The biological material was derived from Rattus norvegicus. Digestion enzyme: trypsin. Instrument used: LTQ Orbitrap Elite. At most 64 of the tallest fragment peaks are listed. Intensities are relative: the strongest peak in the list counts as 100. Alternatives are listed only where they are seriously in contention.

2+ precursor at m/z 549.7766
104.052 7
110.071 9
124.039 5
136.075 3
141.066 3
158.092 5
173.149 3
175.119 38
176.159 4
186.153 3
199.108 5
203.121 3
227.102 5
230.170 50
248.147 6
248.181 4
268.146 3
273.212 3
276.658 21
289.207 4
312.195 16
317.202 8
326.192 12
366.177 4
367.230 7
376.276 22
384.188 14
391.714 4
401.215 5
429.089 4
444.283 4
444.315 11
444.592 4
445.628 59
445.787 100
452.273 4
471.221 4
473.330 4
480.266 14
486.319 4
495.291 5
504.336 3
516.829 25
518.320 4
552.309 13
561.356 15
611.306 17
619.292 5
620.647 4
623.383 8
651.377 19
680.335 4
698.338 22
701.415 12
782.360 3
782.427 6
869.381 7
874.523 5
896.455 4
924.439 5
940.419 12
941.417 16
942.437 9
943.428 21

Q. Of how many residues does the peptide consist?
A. 7 residues long.

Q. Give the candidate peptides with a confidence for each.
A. [TMT6plex]-SYMSPER (good)

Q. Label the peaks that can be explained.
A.
immonium M 104.052
immonium Y 136.075
y1-NH3 158.092
y1 175.119
intact tag 230.170
a1 289.207
b1 317.202
y3-NH3 384.188
y3 401.215
a2 452.273
y4-NH3 471.221
b2 480.266
b3 611.306
y5 619.292
b4-H2O 680.335
b4 698.338
b6 924.439

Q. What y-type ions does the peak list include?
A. y1, y3 and y5.

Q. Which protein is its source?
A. Dual specificity mitogen-activated protein kinase kinase 1 (Map2k1, Q01986), residues 228 to 234; number of other genes with the same peptide: 1.

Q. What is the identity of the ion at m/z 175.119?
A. You are looking at y1 at m/z 175.119, which corresponds to the last residue (R), charge 1+.

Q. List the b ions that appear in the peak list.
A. b1, b2, b3, b4 and b6.